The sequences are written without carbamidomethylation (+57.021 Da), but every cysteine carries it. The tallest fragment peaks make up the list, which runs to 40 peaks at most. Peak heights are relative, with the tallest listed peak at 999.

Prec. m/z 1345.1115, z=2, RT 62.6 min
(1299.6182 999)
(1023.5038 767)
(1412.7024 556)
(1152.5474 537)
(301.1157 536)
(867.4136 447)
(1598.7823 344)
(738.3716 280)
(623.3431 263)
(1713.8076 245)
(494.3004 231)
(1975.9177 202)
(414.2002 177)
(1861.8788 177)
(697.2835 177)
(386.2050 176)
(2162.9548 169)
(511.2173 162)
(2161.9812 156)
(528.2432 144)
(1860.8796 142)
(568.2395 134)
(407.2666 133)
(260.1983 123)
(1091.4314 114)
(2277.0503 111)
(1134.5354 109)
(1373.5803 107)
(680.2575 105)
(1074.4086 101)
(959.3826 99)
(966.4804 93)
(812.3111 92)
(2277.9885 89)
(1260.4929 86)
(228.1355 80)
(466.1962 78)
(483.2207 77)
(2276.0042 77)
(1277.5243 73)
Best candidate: ADNLNGEDFDWLFEGVEDESFLK (confidence 0.99)
Mods: none | Theoretical neutral mass: 2688.1868 Da | Intensity explained: 93% | Protein's organism: Homo sapiens | Precursor neutral mass: 2688.208 Da
What each peak is: 228.1355: int(NL), 260.1983: y2, 301.1157: b3, 386.2050: a4, 407.2666: y3, 414.2002: b4, 494.3004: y4, 511.2173: b5-NH3, 528.2432: b5, 568.2395: b6-NH3, 623.3431: y5, 697.2835: b7-NH3, 738.3716: y6, 812.3111: b8-NH3, 867.4136: y7, 959.3826: b9-NH3, 966.4804: y8, 1023.5038: y9, 1074.4086: b10-NH3, 1091.4314: b10, 1134.5354: y10-H2O, 1152.5474: y10, 1260.4929: b11-NH3, 1277.5243: b11, 1299.6182: y11, 1373.5803: b12-NH3, 1412.7024: y12, 1598.7823: y13, 1713.8076: y14, 1860.8796: y15, 1861.8788: y15 isotope, 1975.9177: y16, 2161.9812: y18, 2276.0042: y19

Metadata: Species: Homo sapiens. Proteins were subjected to digestion with trypsin. The fragmentation method was HCD.